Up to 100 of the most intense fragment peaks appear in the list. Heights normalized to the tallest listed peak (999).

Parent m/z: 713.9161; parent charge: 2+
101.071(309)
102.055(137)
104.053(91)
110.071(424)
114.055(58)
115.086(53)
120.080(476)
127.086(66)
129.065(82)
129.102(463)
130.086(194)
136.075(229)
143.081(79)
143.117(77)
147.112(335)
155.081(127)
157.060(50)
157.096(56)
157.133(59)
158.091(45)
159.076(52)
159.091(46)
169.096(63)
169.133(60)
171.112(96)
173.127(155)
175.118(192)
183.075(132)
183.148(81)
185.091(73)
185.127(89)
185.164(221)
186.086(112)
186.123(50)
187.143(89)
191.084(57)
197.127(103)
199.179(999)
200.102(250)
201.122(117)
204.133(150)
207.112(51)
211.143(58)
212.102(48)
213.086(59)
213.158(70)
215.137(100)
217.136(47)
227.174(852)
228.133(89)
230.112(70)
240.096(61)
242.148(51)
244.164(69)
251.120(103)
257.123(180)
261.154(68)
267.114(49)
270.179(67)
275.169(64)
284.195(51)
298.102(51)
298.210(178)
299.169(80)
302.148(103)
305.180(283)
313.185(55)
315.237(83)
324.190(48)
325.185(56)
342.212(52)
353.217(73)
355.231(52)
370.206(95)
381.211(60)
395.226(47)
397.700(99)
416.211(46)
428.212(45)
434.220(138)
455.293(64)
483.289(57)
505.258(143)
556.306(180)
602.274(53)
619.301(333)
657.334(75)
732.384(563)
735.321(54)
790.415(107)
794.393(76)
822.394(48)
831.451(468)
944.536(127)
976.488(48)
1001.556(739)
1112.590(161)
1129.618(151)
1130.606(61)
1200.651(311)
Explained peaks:
y1 +K	147.112
y2 +G	204.133
y3 +T	305.180
y4 +E	434.220
y5 +A	505.258
y6 +N	619.301
y7 +L	732.384
y8 +V	831.451
y9 +L	944.536
y10 +G	1001.556
y11 +Q	1129.618
y12 +A	1200.651
b2 +LL	227.174
b3 +A	298.210
b5 +QG	483.289
y1-H2O	129.102
y1-NH3	130.086
y2-H2O	186.123
y4-H2O	416.211
y6-NH3	602.274
y11-NH3	1112.590
y11-H2O++	556.306
a2	199.179
a5	455.293
internal GL-CO	143.117
internal LA-CO	157.133
internal QG-CO	158.091
internal TG	159.076
internal GL	171.112
internal LA	185.127
internal LV-CO	185.164
internal QG	186.086
internal AQ	200.102
internal LV	213.158
internal LN	228.133
internal AQG	257.123
internal GLV	270.179
internal QGL	299.169
internal LAQ	313.185
internal LAQG	370.206
internal LNAE	428.212
Imm-Q	101.071
Imm-E	102.055
Sequence: LLAQGLVLNAETGK [firm, 99%]
Mass error: -1.0 ppm
Explained intensity: 64%
Backbone bonds with an ion: 12 of 13
Species: Sparus aurata

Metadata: In terms of species, the sample is from Sparus aurata. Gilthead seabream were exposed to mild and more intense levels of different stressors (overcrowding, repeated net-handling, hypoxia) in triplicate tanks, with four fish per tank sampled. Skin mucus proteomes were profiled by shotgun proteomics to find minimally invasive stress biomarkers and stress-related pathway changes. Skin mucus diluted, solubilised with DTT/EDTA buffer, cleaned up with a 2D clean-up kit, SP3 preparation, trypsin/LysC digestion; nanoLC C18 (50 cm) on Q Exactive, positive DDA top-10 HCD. Sample conditions: material: skin mucus; treatment: hypoxia. Enzyme: trypsin. Instrument: Q Exactive.